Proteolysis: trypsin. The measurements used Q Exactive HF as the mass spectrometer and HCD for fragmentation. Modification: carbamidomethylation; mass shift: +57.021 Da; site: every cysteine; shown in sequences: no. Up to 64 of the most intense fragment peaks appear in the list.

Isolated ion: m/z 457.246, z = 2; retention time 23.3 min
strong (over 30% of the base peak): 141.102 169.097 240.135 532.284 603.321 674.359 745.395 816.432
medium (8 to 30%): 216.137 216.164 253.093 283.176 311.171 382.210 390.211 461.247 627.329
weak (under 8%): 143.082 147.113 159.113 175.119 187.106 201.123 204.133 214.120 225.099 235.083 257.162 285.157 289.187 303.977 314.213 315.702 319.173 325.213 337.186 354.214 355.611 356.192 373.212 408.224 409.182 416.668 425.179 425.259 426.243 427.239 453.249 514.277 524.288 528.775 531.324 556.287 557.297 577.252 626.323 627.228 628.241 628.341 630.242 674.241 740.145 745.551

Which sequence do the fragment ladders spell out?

Converting the precursor at m/z 457.246 (2+) to neutral mass gives 912.477 Da.

Take water plus a proton (19.018) as the start and read the y series from the C-terminus:
y1 175.119: +156.101 = R
y3 319.173: +144.054 = a gap consistent with G + S
y4 390.211: +71.038 = A
y5 461.247: +71.036 = A
y6 532.284: +71.037 = A
y7 603.321: +71.037 = A
y8 674.359: +71.038 = A
y9 745.395: +71.036 = A
y10 816.432: +71.037 = A
Subtract the last y ion from the whole peptide (MH+): 97.05 = P

b series from the N-terminal end, starting value H+ (1.007):
b2 169.097: +168.090 = a gap consistent with A + P
b3 240.135: +71.038 = A
b4 311.171: +71.036 = A
b5 382.210: +71.039 = A
b6 453.249: +71.039 = A
b7 524.288: +71.039 = A

The steps fix PAAAAAAA<144.054>R, where a mass stands for residues that they leave open.

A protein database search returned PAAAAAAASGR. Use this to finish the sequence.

SG accounts for the 144.054 gap (calc. 144.053).
Whole peptide: calculated 912.478 Da, measured 912.477.

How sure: 99%
What each peak is: a_2+ (141.102); int. AA (143.082); b_2+ (169.097); y_1+ (175.119); int. AAA (214.120); b_3+ (240.135); a_4+ (283.176); int. AAAA (285.157); b_4+ (311.171); y_3+ (319.173); a_5+ (354.214); b_5+ (382.210); y_4+ (390.211); b_6+ (453.249); y_5+ (461.247); y_6-H2O+ (514.277); b_7+ (524.288); y_6+ (532.284); y_7+ (603.321); y_8+ (674.359); y_9+ (745.395); y_10+ (816.432)